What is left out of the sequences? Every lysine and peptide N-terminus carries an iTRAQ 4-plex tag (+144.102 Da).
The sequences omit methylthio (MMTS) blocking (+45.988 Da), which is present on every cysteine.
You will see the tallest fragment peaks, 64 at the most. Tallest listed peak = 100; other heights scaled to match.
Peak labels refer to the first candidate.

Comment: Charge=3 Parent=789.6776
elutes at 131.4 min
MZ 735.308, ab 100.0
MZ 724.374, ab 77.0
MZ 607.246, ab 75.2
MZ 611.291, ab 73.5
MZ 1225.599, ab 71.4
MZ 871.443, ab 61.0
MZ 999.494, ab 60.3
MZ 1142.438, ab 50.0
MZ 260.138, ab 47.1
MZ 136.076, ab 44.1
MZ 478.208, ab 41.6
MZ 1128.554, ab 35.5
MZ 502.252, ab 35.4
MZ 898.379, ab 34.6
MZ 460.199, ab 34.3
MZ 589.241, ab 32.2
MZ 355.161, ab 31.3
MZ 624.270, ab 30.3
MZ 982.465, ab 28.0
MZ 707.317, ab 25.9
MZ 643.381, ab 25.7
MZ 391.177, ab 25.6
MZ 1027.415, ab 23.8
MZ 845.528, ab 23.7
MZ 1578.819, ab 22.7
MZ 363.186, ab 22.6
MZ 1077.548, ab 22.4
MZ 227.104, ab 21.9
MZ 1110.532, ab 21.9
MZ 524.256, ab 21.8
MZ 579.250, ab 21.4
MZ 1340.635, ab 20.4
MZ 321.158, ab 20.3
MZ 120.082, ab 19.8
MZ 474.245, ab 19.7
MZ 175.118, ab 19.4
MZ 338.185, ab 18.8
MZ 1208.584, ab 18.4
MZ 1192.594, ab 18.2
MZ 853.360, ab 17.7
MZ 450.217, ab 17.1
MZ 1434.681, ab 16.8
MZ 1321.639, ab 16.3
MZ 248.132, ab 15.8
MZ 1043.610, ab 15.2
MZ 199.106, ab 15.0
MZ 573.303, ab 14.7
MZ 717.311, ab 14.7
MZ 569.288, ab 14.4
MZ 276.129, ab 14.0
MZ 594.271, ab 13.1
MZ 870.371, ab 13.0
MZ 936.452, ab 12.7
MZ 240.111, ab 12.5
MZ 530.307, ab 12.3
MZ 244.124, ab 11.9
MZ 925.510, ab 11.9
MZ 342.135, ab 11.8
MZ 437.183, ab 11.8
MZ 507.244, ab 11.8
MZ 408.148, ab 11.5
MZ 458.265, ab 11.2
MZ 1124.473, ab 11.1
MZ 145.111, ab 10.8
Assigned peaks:
ion	m/z
y1 +R	175.12
y2 +Y	338.19
y3 +W	524.26
y4 +S	611.29
y5 +I	724.37
y6 +F	871.44
y7 +Q	999.49
y8 +E	1128.55
y9 +P	1225.60
y10 +D	1340.64
b1 +D	260.14
b2 +M	391.18
b3 +S	478.21
b4 +E	607.25
b5 +Q	735.31
b6 +Y	898.38
b7 +E	1027.42
b8 +D	1142.44
y2-NH3	321.16
y3-NH3	507.24
y4-NH3	594.27
y7-NH3	982.47
y8-H2O	1110.53
y9-NH3	1208.58
b3-H2O	460.20
b4-H2O	589.24
b5-H2O	717.31
a2	363.19
a3	450.22
a5	707.32
a6	870.37
int(PE-CO)	199.11
int(PE)	227.10
int(PEQ)	355.16
int(SWY)	437.18
immonium F	120.08
immonium Y	136.08
intact tag	145.11
Sequence: DMSEQYEDPEQFISWYR
Confidence in the match: 0.99
Modified residues: only the fixed ones | Molecular formula: C103[13C]3H147N24[15N]O35S | Theoretical neutral mass: 2366.0283 Da | Error: -7.3 ppm | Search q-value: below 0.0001 | Protein match: Trigger factor (tig, B7J789) | Taxon: Acidithiobacillus ferrooxidans | Neutral mass: 2366.011 Da

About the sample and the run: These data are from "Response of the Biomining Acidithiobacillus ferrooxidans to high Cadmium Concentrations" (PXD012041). Organism: Acidithiobacillus ferrooxidans ATCC 53993. Experimental condition: strain: ATCC 53993; material: cells; itraq mix: control (114), adapted to 100 mM CdSO4 (115), 60 min shock in 75 mM CdSO4 (116). Protease for the digest: trypsin. Instrument for these spectra: TripleTOF 5600.